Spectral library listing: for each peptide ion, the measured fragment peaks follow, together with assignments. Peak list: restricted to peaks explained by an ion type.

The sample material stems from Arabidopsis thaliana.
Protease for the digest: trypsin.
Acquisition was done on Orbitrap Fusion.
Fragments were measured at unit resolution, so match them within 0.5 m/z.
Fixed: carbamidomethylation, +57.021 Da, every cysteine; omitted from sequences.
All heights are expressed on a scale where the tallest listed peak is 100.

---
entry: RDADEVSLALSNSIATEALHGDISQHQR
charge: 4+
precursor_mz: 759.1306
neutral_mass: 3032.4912
masses: [157.30,175.28,244.34,272.36,378.47,387.41,443.99,479.61,535.90,539.51,579.62,587.42,680.08,686.42,746.70,773.46,782.18,838.74,882.30,886.57,887.59,939.30,957.57,958.56,982.85,1039.36,1074.85,1157.68,1173.62,1174.89,1190.67]
heights: [5,4,7,6,19,12,18,43,9,6,11,11,15,15,21,31,65,34,39,20,13,55,48,32,100,46,32,5,4,8,4]
assignment: ["y1-18","y1","a2","b2","b7-18^2","b7^2","b8^2","b9^2","b10^2","y9^2","b11^2","b5","b13^2","b6","y13^2","b7","y14^2","y15^2","y16^2","b8","b8 13C","y17^2","b9","b9 13C","y18^2","y19^2","y20^2","b11","y10-17","y22^2","y10"]
Confidence: almost certain

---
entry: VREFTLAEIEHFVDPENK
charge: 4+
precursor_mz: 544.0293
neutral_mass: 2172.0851
masses: [244.33,261.30,317.49,385.18,487.41,488.36,493.59,532.34,557.91,614.57,615.44,633.45,634.41,679.12,714.38,746.49,747.48,771.09,817.51,848.46,849.46,946.56,985.59,986.65,1096.66,1097.65,1114.60]
heights: [17,32,16,14,100,26,28,23,16,37,49,80,28,54,50,40,22,25,11,16,7,5,10,6,3,2,4]
assignment: ["y4^2","y2","b5^2","b3","y4","y4 13C","y8^2","b4","y9^2","y10^2","b5-18","b5","b5 13C","y11^2","y12^2","b6","b6 13C","y13^2","b7","y7","y7 13C","b8","y8","y8 13C","y9-18","y9-18 13C","y9"]
Confidence: almost certain

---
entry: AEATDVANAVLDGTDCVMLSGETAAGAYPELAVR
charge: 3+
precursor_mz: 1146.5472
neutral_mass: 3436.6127
masses: [136.11,175.13,345.29,458.29,587.33,684.49,685.35,772.32,826.47,843.47,844.44,847.54,918.67,942.52,975.60,976.62,1046.69,1047.64,1117.75,1218.78,1219.85,1404.76,1405.94,1491.85,1493.00,1574.03]
heights: [11,19,15,11,14,91,24,12,13,30,16,46,26,26,100,70,70,40,29,20,19,18,13,12,12,12]
assignment: ["immonium Y","y1","y3","y4","b6 or y5","y6","y6 13C","b8","b9-17","b9","b9 13C","y7","y8","b10","y9","y9 13C","y10","y10 13C","y11","y12","y12 13C","y14","y14 13C","y15","y15 13C","b32-18^2"]
Confidence: almost certain

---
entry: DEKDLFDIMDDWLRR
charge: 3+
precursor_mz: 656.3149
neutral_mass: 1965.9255
masses: [120.29,175.23,217.15,227.28,245.19,315.85,355.22,373.34,430.92,470.36,488.27,553.04,575.33,612.01,650.57,684.07,740.66,745.58,798.14,862.15,974.61,976.55]
heights: [5,8,13,6,8,19,7,20,4,5,8,36,55,22,24,37,46,5,100,39,3,4]
assignment: ["immonium F","y1","a2","b2-18","b2","y4^2","b3-18","b3","y6^2","b4-18","b4","y8^2","y13^3","b10^2","parent-18^3","y10^2","y11^2","y5","y12^2","y13^2","y7-17","b8"]
Confidence: almost certain

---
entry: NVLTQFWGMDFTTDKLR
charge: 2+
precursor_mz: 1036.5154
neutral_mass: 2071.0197
masses: [175.23,186.26,214.22,327.35,400.39,410.38,416.45,428.33,531.46,538.38,556.32,632.43,686.43,703.45,704.45,759.22,873.64,880.60,881.65,930.26,995.66,1027.92,1126.75,1183.67,1184.66,1369.74,1370.74,1516.82,1517.83]
heights: [28,37,72,57,17,14,32,32,16,17,25,15,20,30,17,16,44,33,19,67,22,63,20,100,67,58,59,26,31]
assignment: ["y1","a2","b2","b3","a4","b4-18","y3","b4","y4","b5-18","b5","y5","b6-17","b6","b6 13C","y12^2","y14^2","y7","y7 13C","y15^2","y8","parent-18^2","y9","y10","y10 13C","y11","y11 13C","y12","y12 13C"]
Confidence: almost certain